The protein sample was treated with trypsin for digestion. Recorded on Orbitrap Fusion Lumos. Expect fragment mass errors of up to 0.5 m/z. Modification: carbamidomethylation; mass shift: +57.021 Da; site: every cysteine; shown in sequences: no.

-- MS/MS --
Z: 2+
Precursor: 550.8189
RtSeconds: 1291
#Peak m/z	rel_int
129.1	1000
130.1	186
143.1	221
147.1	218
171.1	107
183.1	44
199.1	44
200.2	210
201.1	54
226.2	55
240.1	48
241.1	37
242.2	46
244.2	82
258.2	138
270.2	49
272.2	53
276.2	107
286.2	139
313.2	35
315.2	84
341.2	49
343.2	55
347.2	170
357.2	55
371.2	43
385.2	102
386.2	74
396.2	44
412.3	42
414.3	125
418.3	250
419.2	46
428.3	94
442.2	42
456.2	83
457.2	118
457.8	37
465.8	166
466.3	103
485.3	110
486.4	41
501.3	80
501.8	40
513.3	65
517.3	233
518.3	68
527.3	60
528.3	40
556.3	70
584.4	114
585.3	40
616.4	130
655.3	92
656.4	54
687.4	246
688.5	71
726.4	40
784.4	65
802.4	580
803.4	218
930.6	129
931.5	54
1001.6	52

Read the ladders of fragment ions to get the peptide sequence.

The 2+ precursor ion, m/z 550.8189, has neutral mass 1099.623 Da.

y ladder, read from the C-terminal end, beginning with water plus a proton (19.018):
y1 147.1: +128.1 = K/Q
y2 276.2: +129.1 = E
y3 347.2: +71.0 = A
y4 418.3: +71.1 = A
y5 517.3: +99.0 = V
y6 616.4: +99.1 = V
y7 687.4: +71.0 = A
y8 802.4: +115.0 = D
y9 930.6: +128.2 = K/Q
y10 1001.6: +71.0 = A
Subtracting the last y ion from MH+: 99.0 = V

b ladder as read from the N-terminus, with a proton (1.007) as the base:
b2 171.1: +170.1 = a gap consistent with A + V, or G + L/I
b4 414.3: +243.2 = a gap consistent with D + K/Q, or E + N, or G + W, or R + S
b5 485.3: +71.0 = A
b6 584.4: +99.1 = V

For the matched peptide, VAKDAVVAAEK, the calculated mass is 1099.624 Da. These steps cannot tell K from Q.

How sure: 0.99
Fragment matches: {"147.1": "y1", "276.2": "y2", "347.2": "y3", "418.3": "y4", "517.3": "y5", "616.4": "y6", "687.4": "y7", "802.4": "y8", "930.6": "y9", "465.8": "y9²⁺", "1001.6": "y10", "501.3": "y10²⁺", "171.1": "b2", "414.3": "b4", "485.3": "b5", "584.4": "b6", "129.1": "y1-H2O", "258.2": "y2-H2O", "784.4": "y8-H2O", "396.2": "b4-H2O", "143.1": "a2", "556.3": "a6", "419.2": "y4+i", "486.4": "b5+i", "518.3": "y5+i", "585.3": "b6+i", "688.5": "y7+i", "803.4": "y8+i", "931.5": "y9+i"}